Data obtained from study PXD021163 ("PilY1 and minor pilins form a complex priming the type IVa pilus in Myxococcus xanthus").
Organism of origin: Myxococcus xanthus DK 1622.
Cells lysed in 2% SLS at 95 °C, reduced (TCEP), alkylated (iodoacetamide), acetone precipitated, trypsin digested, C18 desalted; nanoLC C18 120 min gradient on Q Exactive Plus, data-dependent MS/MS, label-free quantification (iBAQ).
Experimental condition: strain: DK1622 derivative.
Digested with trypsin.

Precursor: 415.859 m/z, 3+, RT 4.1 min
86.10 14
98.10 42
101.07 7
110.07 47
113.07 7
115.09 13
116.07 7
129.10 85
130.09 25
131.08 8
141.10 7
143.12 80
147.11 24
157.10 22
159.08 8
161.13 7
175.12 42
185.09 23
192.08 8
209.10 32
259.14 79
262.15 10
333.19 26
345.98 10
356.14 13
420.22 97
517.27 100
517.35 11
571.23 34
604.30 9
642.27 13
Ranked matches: {"AHM[+15.9949]SAGASPSASR": "fairly confident"}
Modified residues: oxidation on M3; Elemental formula: C48H80N18O19S; Theoretical neutral mass: 1244.5568 Da; Matched intensity: 62%; Backbone bonds with an ion: 9 of 12; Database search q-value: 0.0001; Protein: LysM domain protein (MXAN_3001, Q1D813); Residues: 399-411; Species: Myxococcus xanthus; Neutral mass: 1244.555 Da
Ion assignments:
imm. H: 110.07
internal-SA-28: 131.08
internal-SP-28: 157.10
internal-SA: 159.08
y1: 175.12
internal-SP: 185.09
b2: 209.10
y5^2: 259.14
y2: 262.15
y3: 333.19
b3: 356.14
y4: 420.22
y5: 517.27
b6: 571.23
y6: 604.30
b7: 642.27